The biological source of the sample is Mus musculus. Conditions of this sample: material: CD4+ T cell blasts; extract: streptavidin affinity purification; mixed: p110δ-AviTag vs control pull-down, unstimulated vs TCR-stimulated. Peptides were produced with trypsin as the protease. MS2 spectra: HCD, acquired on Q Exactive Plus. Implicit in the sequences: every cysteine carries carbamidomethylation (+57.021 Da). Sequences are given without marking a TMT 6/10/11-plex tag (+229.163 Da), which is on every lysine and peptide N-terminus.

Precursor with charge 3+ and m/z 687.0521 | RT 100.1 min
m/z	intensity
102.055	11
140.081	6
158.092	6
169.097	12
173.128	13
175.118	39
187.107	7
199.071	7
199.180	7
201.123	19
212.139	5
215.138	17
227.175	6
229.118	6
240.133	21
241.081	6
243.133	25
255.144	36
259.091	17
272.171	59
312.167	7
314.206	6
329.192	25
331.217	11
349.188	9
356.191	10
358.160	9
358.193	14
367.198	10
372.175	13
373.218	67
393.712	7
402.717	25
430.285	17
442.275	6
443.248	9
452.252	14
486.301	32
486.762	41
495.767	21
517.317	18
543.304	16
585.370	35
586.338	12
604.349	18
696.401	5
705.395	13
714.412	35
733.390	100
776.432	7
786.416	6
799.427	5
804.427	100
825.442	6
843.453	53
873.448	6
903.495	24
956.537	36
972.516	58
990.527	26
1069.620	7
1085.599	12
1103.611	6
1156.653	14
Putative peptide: TVSSEAVSLLEEVITPR
ID confidence: 99%
Alternative assignments: -
Modifications: only the fixed ones
Molecular formula: C87[13C]4H156N21[15N]O31
Error: -3.2 ppm
Intensity explained: 81%
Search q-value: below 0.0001
Protein match: RNA cytidine acetyltransferase (Nat10, Q8K224)
Observed mass: 2058.134 Da
Order not fixed by the main ion series: none
Fragment ions: immonium E 102.055 | y1-NH3 158.092 | VS-H2O internal 169.097 | SL-CO internal 173.128 | y1 175.118 | VS internal 187.107 | LL-CO internal 199.180 | SL internal 201.123 | IT internal 215.138 | LL internal 227.175 | EV internal 229.118 | EE-H2O internal 241.081 | LE internal 243.133 | y2-NH3 255.144 | EE internal 259.091 | y2 272.171 | SLL internal 314.206 | b1 331.217 | y3-NH3 356.191 | EEV internal 358.160 | LEE internal 372.175 | y3 373.218 | b2 430.285 | SLLE internal 443.248 | y4 486.301 | b3 517.317 | y5 585.370 | b4-H2O 586.338 | b4 604.349 | y6-H2O 696.401 | a5 705.395 | y6 714.412 | b5 733.390 | a6 776.432 | b6-H2O 786.416 | b6 804.427 | y7-H2O 825.442 | y7 843.453 | b7 903.495 | y8 956.537 | b8-H2O 972.516 | b8 990.527 | y9 1069.620 | b9-H2O 1085.599 | b9 1103.611 | y10 1156.653